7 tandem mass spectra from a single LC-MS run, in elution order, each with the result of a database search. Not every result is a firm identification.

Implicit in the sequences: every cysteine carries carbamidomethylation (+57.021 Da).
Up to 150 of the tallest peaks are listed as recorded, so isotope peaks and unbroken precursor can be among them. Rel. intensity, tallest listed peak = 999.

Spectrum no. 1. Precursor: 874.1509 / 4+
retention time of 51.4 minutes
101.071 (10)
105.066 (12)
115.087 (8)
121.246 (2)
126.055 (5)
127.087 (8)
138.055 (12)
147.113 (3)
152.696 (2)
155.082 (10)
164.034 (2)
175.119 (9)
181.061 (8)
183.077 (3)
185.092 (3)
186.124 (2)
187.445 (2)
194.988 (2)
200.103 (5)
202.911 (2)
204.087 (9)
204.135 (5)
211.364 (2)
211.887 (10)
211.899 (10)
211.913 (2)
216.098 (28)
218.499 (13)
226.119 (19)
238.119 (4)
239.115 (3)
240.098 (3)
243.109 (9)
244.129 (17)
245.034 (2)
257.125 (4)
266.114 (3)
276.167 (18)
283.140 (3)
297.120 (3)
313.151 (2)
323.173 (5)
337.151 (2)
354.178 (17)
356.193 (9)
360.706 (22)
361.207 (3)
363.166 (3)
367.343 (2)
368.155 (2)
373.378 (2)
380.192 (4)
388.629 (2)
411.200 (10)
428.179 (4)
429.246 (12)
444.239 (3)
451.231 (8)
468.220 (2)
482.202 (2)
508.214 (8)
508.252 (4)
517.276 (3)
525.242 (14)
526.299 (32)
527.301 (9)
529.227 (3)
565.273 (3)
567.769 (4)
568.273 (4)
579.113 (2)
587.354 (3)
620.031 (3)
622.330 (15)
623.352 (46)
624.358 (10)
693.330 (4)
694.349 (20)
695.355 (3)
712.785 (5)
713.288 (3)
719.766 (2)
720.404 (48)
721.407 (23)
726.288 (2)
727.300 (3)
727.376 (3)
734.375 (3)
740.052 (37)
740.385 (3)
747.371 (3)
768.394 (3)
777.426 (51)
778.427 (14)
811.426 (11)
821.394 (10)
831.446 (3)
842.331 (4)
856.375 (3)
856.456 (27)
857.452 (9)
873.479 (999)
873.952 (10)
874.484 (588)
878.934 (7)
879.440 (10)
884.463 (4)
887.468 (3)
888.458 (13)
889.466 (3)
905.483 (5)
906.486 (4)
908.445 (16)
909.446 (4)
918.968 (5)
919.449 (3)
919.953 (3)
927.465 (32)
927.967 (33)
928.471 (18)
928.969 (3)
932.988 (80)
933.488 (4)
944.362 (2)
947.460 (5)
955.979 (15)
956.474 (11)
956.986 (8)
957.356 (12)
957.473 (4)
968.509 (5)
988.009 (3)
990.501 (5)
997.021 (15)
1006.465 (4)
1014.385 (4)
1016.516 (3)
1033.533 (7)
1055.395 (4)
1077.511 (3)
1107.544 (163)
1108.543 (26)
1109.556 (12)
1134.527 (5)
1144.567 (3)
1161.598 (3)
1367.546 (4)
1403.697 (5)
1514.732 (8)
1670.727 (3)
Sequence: SQPSAGDGNQDDGPQQGPPQQGGQQQQGPPPPQGK via the M+1 peak
Confidence: leaning, 70%
Not ruled out: SQPSAGDGN(deam)QDDGPQQGPPQQGGQQQQGPPPPQGK (doubtful, 5%)
Peak identities (best match):
  777.426 y_8
  720.404 y_7
  623.352 y_6
  927.967 y_18++ isotope
  927.465 y_18++
  526.299 y_5
  216.098 b_2
  721.407 y_7 isotope
  360.706 y_7++
  928.471 y_18++ 2nd isotope
  354.178 internal-PQQ
  955.979 y_19++
  778.427 y_8 isotope
  888.458 y_9-NH3
  429.246 y_4
  956.474 y_19++ isotope
  101.071 immonium Q
  411.200 internal-GPQQ
  624.358 y_6 isotope
  879.440 y_17++ isotope
  243.109 internal-QGG
  527.301 y_5 isotope
  1514.732 y_15-NH3
  451.231 internal-PPQQ
  878.934 y_17++
  323.173 internal-PPQ
  905.483 y_9
  1403.697 y_14
  947.460 y_19-NH3++
  204.135 y_2
  380.192 internal-QGPP
  428.179 internal-PSAGD
  906.486 y_9 isotope
  508.252 internal-PQQGP
  889.466 y_9-NH3 isotope
  361.207 y_7++ isotope
  928.969 y_18++ 3rd isotope
  565.273 internal-PPQQGG
  283.140 internal-GPQ
  517.276 y_10++
  1144.567 y_11-NH3
  147.113 y_1
  1016.516 y_10-NH3
  1161.598 y_11
  468.220 internal-PQQGG
  186.124 y_2-H2O
  313.151 b_3

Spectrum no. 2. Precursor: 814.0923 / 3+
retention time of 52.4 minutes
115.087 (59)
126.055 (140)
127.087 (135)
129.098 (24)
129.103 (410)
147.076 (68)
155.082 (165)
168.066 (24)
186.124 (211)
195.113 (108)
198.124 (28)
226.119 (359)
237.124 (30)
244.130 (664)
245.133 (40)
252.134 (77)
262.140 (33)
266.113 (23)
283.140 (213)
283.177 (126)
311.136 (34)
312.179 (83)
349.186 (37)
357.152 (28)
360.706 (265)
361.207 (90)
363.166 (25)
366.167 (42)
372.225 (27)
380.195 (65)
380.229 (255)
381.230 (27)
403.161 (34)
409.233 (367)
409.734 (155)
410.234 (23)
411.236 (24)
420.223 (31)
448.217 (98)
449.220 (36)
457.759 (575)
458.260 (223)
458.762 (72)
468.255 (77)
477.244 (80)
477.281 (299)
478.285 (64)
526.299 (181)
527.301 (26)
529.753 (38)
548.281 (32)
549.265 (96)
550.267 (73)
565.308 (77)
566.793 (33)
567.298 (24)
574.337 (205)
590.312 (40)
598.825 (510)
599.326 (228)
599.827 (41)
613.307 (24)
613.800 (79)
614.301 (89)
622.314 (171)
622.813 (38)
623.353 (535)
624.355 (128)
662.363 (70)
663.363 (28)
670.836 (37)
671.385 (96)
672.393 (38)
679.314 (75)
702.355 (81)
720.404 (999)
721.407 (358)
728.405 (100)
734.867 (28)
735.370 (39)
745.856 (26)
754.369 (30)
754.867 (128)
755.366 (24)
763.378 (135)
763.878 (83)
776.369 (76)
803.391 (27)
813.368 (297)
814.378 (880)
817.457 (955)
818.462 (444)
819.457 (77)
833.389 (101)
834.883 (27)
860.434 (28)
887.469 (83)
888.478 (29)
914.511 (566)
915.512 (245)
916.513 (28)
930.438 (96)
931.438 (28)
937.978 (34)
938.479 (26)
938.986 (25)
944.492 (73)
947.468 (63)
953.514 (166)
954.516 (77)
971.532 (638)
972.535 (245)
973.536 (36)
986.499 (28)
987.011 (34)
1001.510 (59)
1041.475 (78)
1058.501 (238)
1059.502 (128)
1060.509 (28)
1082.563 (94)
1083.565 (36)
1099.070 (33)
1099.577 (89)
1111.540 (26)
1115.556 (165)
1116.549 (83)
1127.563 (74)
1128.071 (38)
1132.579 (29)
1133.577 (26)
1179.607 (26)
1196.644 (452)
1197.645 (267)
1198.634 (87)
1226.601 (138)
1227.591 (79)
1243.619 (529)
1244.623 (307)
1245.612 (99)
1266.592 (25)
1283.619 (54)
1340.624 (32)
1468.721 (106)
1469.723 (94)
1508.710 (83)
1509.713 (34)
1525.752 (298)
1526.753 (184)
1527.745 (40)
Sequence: GQPKNGGQPPPGQPKGPPPPPGQPK via the M+1 peak
Confidence: fairly confident, 90%
PTMs: none
Peak identities:
  720.404 y_7
  817.457 y_8
  971.532 y_10
  457.759 y_9++
  914.511 y_9
  623.353 y_6
  1243.619 b_13
  818.462 y_8 isotope
  129.103 y_1-H2O
  409.233 y_8++
  226.119 internal-QP
  721.407 y_7 isotope
  1244.623 b_13 isotope
  477.281 internal-PKGPP
  360.706 y_7++
  380.229 internal-PKGP
  972.535 y_10 isotope
  915.512 y_9 isotope
  458.260 y_9++ isotope
  283.140 b_3
  186.124 internal-KG
  574.337 internal-PKGPPP
  526.299 y_5
  622.314 b_13++
  1115.556 b_12
  155.082 internal-PG
  409.734 y_8++ isotope
  1226.601 b_13-NH3
  127.087 internal-PG-CO
  624.355 y_6 isotope
  283.177 internal-PKG
  195.113 internal-PP
  361.207 y_7++ isotope
  614.301 b_13-NH3++ isotope
  312.179 y_6++
  477.244 internal-PPPGQ
  613.800 b_13-NH3++
  252.134 internal-PPG
  468.255 internal-QPKN
  565.308 internal-PGQPKG
  458.762 y_9++ 2nd isotope
  380.195 internal-GQPP
  478.285 internal-PKGPP isotope
  622.813 b_13++ isotope
  349.186 internal-PPPG
  670.836 b_14++
  973.536 y_10 2nd isotope
  420.223 internal-QPPP
  198.124 internal-QP-CO
  916.513 y_9 2nd isotope
  357.152 internal-NGGQ
  381.230 internal-PKGP isotope
  372.225 y_3
  527.301 y_5 isotope
  411.236 b_4
  613.307 b_13-H2O++
  410.234 y_8++ 2nd isotope
  266.113 b_3-NH3

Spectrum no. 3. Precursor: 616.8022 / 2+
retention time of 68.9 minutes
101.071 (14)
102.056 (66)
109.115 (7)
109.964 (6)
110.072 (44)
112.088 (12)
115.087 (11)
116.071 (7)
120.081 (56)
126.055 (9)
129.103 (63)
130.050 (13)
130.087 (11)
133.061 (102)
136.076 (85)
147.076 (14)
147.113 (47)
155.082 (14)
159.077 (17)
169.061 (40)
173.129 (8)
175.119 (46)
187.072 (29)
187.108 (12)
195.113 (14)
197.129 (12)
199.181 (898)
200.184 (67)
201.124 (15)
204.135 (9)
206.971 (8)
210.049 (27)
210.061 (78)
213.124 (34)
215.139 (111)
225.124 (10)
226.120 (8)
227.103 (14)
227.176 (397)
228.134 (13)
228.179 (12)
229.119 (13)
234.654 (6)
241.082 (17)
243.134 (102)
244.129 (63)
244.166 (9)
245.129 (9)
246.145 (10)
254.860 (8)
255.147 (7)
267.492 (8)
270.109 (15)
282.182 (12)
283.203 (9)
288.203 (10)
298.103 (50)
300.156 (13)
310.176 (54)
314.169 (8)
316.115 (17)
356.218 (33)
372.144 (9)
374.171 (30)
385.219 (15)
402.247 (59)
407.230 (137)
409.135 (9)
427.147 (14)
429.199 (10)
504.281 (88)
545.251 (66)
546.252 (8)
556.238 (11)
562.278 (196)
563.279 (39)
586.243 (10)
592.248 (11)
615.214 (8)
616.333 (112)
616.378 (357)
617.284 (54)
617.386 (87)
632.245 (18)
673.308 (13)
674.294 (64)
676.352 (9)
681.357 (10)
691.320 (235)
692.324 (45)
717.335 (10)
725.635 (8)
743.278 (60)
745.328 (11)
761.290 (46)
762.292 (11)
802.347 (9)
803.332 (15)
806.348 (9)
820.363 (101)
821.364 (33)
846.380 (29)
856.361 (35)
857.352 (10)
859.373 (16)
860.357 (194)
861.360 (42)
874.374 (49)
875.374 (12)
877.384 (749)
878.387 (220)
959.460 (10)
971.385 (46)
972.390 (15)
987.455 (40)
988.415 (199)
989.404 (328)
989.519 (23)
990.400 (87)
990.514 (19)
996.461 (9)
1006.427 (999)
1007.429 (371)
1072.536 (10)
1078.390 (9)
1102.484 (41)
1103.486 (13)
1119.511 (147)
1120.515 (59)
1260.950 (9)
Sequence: LLEGEECRLN
Confidence: confident, 99%
PTMs: only the fixed ones
Peak identities:
  1006.427 y_8
  199.181 a_2
  877.384 y_7
  227.176 b_2
  1007.429 y_8 isotope
  989.404 y_8-NH3
  691.320 y_5
  878.387 y_7 isotope
  988.415 y_8-H2O
  562.278 y_4
  860.357 y_7-NH3
  1119.511 y_9
  215.139 internal-LE-CO
  133.061 y_1
  243.134 internal-LE
  820.363 y_6
  990.400 y_8-NH3 isotope
  200.184 a_2 isotope
  545.251 y_4-NH3
  102.056 immonium E
  674.294 y_5-NH3
  402.247 y_3
  1120.515 y_9 isotope
  298.103 internal-EGE-H2O
  692.324 y_5 isotope
  861.360 y_7-NH3 isotope
  1102.484 y_9-NH3
  169.061 internal-EG-H2O
  987.455 b_8
  563.279 y_4 isotope
  356.218 b_3
  821.364 y_6 isotope
  187.072 internal-EG
  159.077 internal-EG-CO
  316.115 internal-EGE
  859.373 y_7-H2O
  385.219 y_3-NH3
  803.332 y_6-NH3
  300.156 internal-LEG
  229.119 y_2-NH3
  673.308 y_5-H2O
  1103.486 y_9-NH3 isotope
  228.134 y_2-H2O
  228.179 b_2 isotope
  112.088 immonium R-NH3
  246.145 y_2
  429.199 internal-LEGE
  959.460 a_8
  225.124 internal-LE-H2O
  802.347 y_6-H2O
  546.252 y_4-NH3 isotope

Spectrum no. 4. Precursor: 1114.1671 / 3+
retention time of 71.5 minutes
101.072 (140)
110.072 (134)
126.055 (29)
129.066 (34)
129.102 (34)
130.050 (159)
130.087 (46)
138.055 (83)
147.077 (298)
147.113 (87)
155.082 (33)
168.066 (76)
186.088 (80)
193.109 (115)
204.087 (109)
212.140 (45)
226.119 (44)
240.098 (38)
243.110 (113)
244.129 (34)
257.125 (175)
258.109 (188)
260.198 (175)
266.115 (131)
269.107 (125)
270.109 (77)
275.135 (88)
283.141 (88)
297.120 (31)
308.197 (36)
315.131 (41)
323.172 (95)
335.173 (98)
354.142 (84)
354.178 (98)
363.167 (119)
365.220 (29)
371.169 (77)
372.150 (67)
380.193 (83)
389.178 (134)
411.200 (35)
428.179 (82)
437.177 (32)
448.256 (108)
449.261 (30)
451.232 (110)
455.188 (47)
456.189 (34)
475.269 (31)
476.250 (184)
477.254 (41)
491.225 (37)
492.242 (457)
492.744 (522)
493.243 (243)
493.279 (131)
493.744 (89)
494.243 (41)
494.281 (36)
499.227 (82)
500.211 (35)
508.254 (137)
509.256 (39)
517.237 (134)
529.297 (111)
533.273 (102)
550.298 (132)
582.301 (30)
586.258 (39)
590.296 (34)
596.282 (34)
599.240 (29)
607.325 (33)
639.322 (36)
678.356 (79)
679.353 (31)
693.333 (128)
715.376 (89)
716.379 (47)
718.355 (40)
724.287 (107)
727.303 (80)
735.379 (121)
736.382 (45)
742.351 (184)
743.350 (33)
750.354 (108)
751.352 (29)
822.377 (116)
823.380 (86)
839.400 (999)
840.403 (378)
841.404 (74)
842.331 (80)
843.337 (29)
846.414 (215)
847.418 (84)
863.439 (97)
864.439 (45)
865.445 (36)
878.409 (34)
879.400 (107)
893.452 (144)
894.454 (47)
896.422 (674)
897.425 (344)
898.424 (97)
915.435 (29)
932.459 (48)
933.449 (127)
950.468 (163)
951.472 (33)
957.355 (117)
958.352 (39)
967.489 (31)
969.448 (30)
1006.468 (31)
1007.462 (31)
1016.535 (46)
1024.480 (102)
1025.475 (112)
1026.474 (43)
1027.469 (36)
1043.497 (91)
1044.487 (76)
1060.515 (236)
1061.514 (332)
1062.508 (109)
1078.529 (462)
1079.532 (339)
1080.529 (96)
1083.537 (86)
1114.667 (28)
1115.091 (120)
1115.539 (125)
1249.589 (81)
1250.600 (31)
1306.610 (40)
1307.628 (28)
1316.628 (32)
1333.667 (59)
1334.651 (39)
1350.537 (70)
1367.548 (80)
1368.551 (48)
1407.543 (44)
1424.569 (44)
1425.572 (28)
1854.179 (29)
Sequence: QGPPLGGQQSQPSAGDGNQDDGPQQGPPQQGGQQ
Confidence: confident, 99%
PTMs: none
Peak identities:
  839.400 y_8
  896.422 y_9
  1078.529 b_11
  840.403 y_8 isotope
  897.425 y_9 isotope
  1079.532 b_11 isotope
  147.077 y_1
  1060.515 b_11-H2O
  846.414 b_9-NH3
  258.109 y_2-NH3
  476.250 b_5-NH3
  742.351 y_7
  257.125 y_2-H2O
  950.468 b_10
  130.050 y_1-NH3
  101.072 a_1
  508.254 internal-PQQGP
  389.178 y_4
  517.237 y_5
  550.298 b_6
  266.115 b_3-NH3
  493.279 b_5
  933.449 b_10-NH3
  735.379 b_8
  363.167 b_4-NH3
  822.377 y_8-NH3
  243.110 internal-NQ
  1025.475 y_10 isotope
  451.232 internal-PPQQ
  879.400 y_9-NH3
  533.273 b_6-NH3
  1024.480 y_10
  354.178 internal-PQQ
  898.424 y_9 2nd isotope
  863.439 b_9
  1080.529 b_11 2nd isotope
  323.172 internal-PPQ
  283.141 b_3
  275.135 y_2
  823.380 y_8-NH3 isotope
  847.418 b_9-NH3 isotope
  380.193 b_4
  428.179 internal-PSAGD
  1249.589 y_12
  186.088 b_2
  270.109 internal-DGP
  371.169 y_4-H2O
  841.404 y_8 2nd isotope
  372.150 y_4-NH3
  932.459 b_10-H2O
  736.382 b_8 isotope
  864.439 b_9 isotope
  226.119 internal-QP
  1026.474 y_10 2nd isotope
  477.254 b_5-NH3 isotope
  315.131 y_3-NH3
  718.355 b_8-NH3
  1306.610 y_13
  509.256 internal-PQQGP isotope
  308.197 internal-PPL
  1027.469 y_10 3rd isotope
  494.281 b_5 isotope
  865.445 b_9 2nd isotope
  500.211 y_5-NH3
  411.200 internal-GPQQ
  129.066 y_1-H2O
  596.282 internal-PQQGGQ
  590.296 b_7-NH3
  951.472 b_10 isotope
  743.350 y_7 isotope
  607.325 b_7
  155.082 internal-GP
  1316.628 b_14-NH3
  475.269 b_5-H2O
  1250.600 y_12 isotope
  365.220 internal-GPPL

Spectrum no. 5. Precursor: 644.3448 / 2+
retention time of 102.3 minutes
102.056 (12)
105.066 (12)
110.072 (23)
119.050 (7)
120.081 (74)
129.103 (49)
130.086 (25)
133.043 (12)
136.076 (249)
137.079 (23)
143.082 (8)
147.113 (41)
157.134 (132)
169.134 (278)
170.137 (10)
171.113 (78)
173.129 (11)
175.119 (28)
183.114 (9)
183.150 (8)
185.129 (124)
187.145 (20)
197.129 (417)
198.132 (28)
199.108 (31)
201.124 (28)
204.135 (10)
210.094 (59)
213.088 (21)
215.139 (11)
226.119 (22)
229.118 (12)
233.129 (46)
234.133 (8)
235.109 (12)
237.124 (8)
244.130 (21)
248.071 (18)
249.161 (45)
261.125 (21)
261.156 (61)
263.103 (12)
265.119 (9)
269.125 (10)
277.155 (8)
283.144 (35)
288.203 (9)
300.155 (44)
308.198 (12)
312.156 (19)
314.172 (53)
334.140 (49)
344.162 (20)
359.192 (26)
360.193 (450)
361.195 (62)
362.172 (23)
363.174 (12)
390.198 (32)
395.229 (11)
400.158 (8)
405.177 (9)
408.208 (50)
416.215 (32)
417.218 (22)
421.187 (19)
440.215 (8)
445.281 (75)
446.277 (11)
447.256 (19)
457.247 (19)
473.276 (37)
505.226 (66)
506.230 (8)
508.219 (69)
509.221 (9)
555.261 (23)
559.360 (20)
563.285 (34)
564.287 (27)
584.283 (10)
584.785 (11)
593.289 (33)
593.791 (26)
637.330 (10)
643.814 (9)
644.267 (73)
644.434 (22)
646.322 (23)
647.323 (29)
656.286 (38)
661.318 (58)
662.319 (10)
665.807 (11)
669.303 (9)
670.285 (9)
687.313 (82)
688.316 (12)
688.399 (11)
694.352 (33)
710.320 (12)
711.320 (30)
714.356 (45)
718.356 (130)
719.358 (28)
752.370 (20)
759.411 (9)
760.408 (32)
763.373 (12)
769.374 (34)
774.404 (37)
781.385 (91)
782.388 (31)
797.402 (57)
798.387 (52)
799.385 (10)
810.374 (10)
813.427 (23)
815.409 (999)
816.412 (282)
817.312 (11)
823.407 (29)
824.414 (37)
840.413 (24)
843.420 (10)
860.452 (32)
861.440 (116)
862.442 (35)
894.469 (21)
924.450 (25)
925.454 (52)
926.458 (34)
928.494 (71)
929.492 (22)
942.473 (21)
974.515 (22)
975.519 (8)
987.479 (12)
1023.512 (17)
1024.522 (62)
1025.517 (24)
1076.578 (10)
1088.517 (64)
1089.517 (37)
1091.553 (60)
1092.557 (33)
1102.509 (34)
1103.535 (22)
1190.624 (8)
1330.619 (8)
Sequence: PVYIPPISCNK
Confidence: confident, 99%
PTMs: only the fixed ones
Peak identities:
  815.409 y_7
  360.193 b_3
  197.129 b_2
  816.412 y_7 isotope
  169.134 a_2
  136.076 immonium Y
  718.356 y_6
  445.281 a_4
  928.494 y_8
  508.219 y_4
  361.195 b_3 isotope
  261.156 y_2
  1091.553 y_9
  797.402 y_7-H2O
  798.387 y_7-NH3
  408.208 y_7++
  129.103 y_1-H2O
  249.161 internal-YI-CO
  147.113 y_1
  473.276 b_4
  1092.557 y_9 isotope
  201.124 internal-IS
  198.132 b_2 isotope
  719.358 y_6 isotope
  130.086 y_1-NH3
  137.079 immonium Y isotope
  555.261 internal-PPISC
  929.492 y_8 isotope
  244.130 y_2-NH3
  421.187 y_3
  248.071 internal-SC
  308.198 internal-IPP
  133.043 immonium C(cam)
  173.129 internal-IS-CO
  395.229 internal-PPIS
  799.385 y_7-NH3 isotope
  170.137 a_2 isotope
  669.303 internal-PPISCN
  509.221 y_4 isotope
  183.114 internal-IS-H2O
  277.155 internal-YI
  1190.624 y_10

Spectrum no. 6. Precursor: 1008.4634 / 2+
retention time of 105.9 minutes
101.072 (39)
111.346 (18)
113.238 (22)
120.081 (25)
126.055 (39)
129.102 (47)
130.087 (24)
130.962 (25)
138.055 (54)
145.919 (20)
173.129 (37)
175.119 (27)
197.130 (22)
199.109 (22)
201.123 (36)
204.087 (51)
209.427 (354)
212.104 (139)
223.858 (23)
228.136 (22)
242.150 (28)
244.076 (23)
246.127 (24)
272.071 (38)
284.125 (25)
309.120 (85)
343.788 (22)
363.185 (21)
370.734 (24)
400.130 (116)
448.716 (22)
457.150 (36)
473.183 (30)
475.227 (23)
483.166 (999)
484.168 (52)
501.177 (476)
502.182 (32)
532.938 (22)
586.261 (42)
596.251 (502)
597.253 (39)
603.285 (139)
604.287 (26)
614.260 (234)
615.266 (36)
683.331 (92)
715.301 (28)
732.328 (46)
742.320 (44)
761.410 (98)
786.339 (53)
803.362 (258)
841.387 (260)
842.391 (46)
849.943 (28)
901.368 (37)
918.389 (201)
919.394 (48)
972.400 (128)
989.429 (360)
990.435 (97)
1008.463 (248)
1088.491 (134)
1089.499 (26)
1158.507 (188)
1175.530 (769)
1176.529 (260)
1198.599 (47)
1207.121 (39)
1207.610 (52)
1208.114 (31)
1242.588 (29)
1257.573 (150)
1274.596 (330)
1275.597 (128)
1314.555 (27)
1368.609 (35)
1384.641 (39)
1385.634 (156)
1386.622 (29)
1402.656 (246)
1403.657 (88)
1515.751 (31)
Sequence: (pyro)-QCQTLQVSVADAEQRGEN
Confidence: confident, 99%
PTMs: cyclisation to pyroglutamate on the N-terminus
Peak identities:
  483.166 b_4-H2O
  1175.530 y_11
  596.251 b_5-H2O
  501.177 b_4
  989.429 y_9
  1274.596 y_12
  1176.529 y_11 isotope
  841.387 b_7
  803.362 y_7
  1008.463 precursor++
  1402.656 y_13
  614.260 b_5
  918.389 y_8
  1158.507 y_11-NH3
  1385.634 y_13-NH3
  1257.573 y_12-NH3
  603.285 y_5
  1088.491 y_10
  1275.597 y_12 isotope
  972.400 y_9-NH3
  400.130 b_3
  990.435 y_9 isotope
  1403.657 y_13 isotope
  786.339 y_7-NH3
  484.168 b_4-H2O isotope
  919.394 y_8 isotope
  842.391 b_7 isotope
  732.328 y_6
  742.320 b_6
  586.261 y_5-NH3
  101.072 immonium Q
  597.253 b_5-H2O isotope
  1384.641 y_13-H2O
  272.071 b_2
  901.368 y_8-NH3
  615.266 b_5 isotope
  502.182 b_4 isotope
  1515.751 y_14
  473.183 a_4
  242.150 internal-LQ
  715.301 y_6-NH3
  1089.499 y_10 isotope
  604.287 y_5 isotope
  244.076 a_2
  475.227 y_4
  228.136 internal-QV

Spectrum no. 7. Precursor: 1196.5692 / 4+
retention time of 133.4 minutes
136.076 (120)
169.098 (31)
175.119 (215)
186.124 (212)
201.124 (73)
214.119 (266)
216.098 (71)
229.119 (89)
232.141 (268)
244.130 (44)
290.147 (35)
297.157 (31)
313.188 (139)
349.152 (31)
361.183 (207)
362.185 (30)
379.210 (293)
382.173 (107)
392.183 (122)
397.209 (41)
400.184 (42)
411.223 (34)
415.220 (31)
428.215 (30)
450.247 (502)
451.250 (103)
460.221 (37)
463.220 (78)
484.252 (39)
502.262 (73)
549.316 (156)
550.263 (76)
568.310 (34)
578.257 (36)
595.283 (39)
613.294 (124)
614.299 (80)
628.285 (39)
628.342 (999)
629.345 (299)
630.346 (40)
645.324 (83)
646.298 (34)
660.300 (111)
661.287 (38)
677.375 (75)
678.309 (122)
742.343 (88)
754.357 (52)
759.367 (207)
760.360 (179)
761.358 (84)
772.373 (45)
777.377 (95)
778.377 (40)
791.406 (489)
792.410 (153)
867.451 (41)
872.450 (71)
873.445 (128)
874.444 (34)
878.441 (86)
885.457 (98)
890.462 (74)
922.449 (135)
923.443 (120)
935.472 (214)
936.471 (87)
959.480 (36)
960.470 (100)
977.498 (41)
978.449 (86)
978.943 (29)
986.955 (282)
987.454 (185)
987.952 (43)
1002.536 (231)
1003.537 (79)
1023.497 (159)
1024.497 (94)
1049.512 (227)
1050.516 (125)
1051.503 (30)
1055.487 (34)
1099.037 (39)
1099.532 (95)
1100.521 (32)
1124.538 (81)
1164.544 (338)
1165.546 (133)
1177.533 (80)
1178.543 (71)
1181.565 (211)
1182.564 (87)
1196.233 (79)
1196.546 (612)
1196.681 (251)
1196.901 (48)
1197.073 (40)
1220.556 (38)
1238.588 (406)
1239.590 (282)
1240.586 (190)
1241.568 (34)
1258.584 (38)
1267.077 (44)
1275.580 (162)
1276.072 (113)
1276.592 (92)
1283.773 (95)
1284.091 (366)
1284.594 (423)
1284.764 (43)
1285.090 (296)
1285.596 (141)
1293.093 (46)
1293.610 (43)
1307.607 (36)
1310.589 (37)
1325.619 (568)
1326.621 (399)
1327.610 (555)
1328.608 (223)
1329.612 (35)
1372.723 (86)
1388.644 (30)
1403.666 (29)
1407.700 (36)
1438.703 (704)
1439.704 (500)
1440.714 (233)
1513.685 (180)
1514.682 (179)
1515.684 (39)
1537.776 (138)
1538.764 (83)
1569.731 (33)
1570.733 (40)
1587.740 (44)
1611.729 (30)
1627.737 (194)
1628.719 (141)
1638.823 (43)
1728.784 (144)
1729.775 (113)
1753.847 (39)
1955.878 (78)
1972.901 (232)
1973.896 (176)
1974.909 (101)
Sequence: VCEHRWRQIRNM(ox)VNFRNVVDGQPFTNWYDNGSNQVAFGR
Confidence: fairly confident, 90%
PTMs: oxidation on M12
Peak identities:
  1327.610 y_12
  450.247 y_4
  1284.594 y_23-H2O++ isotope
  1284.091 y_23-H2O++
  1164.544 y_11
  1285.090 y_23-H2O++ 2nd isotope
  379.210 y_3
  986.955 y_17++
  232.141 y_2
  1972.901 y_17
  1049.512 y_10
  1328.608 y_12 isotope
  175.119 y_1
  935.472 y_9
  1627.737 y_14
  987.454 y_17++ isotope
  1513.685 y_13
  1514.682 y_13 isotope
  1973.896 y_17 isotope
  549.316 y_5
  1728.784 y_15
  1285.596 y_23-H2O++ 3rd isotope
  313.188 internal-NVV
  1165.546 y_11 isotope
  1050.516 y_10 isotope
  136.076 immonium Y
  1729.775 y_15 isotope
  451.250 y_4 isotope
  1974.909 y_17 2nd isotope
  1099.532 y_36++++
  936.471 y_9 isotope
  978.449 y_17-NH3++
  1177.533 y_21-H2O++
  1955.878 y_17-NH3
  677.375 y_6
  1293.093 y_23++
  987.952 y_17++ 2nd isotope
  400.184 internal-VDGQ
  1515.684 y_13 2nd isotope
  1310.589 y_12-NH3
  460.221 internal-PFTN
  1329.612 y_12 2nd isotope
  646.298 internal-PFTNW
  428.215 internal-NVVD
  978.943 y_17-NH3++ isotope

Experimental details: The sample originates from Homo sapiens. The sample: material: stimulated saliva; extract: LysC and trypsin digest; method: nano-LC C18 reversed phase, Q Exactive HF, top12 DDA HCD. MS2 fragmentation method: HCD.